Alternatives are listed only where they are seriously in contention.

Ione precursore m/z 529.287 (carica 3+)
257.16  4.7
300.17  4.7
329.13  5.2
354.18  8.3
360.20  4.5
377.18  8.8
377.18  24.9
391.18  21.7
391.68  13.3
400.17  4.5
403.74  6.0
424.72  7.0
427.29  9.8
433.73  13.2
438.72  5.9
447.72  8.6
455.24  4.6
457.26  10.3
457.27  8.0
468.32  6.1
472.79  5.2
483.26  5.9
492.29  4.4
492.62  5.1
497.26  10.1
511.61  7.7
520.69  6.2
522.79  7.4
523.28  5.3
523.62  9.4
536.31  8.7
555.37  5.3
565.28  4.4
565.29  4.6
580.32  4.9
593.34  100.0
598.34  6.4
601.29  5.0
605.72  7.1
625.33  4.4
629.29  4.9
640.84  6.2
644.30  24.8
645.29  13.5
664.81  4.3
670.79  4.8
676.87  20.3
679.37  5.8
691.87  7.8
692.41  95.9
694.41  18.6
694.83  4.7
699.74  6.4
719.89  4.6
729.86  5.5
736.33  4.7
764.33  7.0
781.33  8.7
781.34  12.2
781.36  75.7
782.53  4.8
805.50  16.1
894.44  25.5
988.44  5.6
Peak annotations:
536.31  y4
593.34  y5
692.41  y6
805.50  y7
457.26  y12+++
644.30  b6
781.36  b7
391.18  b7++
894.44  b8
447.72  b8++
497.26  b9++
676.87  y12-NH3++
764.33  b7-NH3
438.72  b8-H2O++
523.28  precursor-H2O+++
523.62  precursor-NH3+++
Candidates: {"SEVRGDHLVGFTLR": "90%"}
Elemental formula: C69H112N22O21
Matched intensity: 57%
Cleavages seen: 6 of 13
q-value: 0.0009
Cleavage: one end was not made by the enzyme
Order taken from the database: S1-E2, V3-D6, F11-R14

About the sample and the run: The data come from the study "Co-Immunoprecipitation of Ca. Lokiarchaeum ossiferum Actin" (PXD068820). The biological material was derived from Candidatus Lokiarchaeum ossiferum. Conditions of this sample: material: formaldehyde-crosslinked cell lysate; treatment: IgG beads (control); extract: immunoprecipitation, on-bead digest. The proteins underwent trypsin digestion. Instrument for these spectra: timsTOF HT.